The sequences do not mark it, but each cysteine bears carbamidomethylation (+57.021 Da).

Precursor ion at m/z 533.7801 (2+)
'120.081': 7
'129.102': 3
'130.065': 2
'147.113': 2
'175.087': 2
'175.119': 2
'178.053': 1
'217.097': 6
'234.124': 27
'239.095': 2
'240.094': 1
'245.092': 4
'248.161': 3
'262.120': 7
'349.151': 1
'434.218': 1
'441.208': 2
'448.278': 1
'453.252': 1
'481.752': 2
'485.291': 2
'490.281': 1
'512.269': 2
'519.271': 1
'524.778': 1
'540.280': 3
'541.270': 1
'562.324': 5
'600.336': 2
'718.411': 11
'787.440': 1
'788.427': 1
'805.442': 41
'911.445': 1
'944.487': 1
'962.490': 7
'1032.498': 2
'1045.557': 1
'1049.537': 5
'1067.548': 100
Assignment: NFSGVNTVTK
Conf.: 99%
Alternative assignments: none close
Mass error: +0.2 ppm
Explained intensity: 43%
Cleavages seen: 6 of 9
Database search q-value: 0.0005
Order not shown by the fragments: N1-F2, G4-V5, T7-V8
Ions assigned: imm F (120.08) | y1-H2O (129.10) | y1 (147.11) | a2 (234.12) | b2-NH3 (245.09) | y2 (248.16) | b2 (262.12) | b3 (349.15) | y4 (448.28) | precursor-H2O++ (524.78) | y5 (562.32) | y7 (718.41) | y8-H2O (787.44) | y8 (805.44)

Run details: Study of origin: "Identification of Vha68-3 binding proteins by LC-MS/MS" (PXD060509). The sample comes from Drosophila melanogaster. The study identifies proteins that bind Vha68-3 in Drosophila S2 cells. HA-tagged Vha68-3 was expressed and immunoprecipitated with anti-HA beads, and bound proteins were identified by label-free LC-MS/MS and compared with a control immunoprecipitation. HA-tag immunoprecipitation from transfected S2 cells; SDS-PAGE, in-gel trypsin digestion, StageTip desalting; Easy-nLC 1200 C18 nanoLC, Orbitrap Fusion Lumos DDA with HCD; label-free quantification. The sample: strain: S2 cell line; material: cells; extract: anti-HA immunoprecipitate, in-gel digest. Protease used: trypsin. Spectrometer: Orbitrap Fusion Lumos. Fragment peaks have been charge-reduced to 1+ wherever their charge could be determined.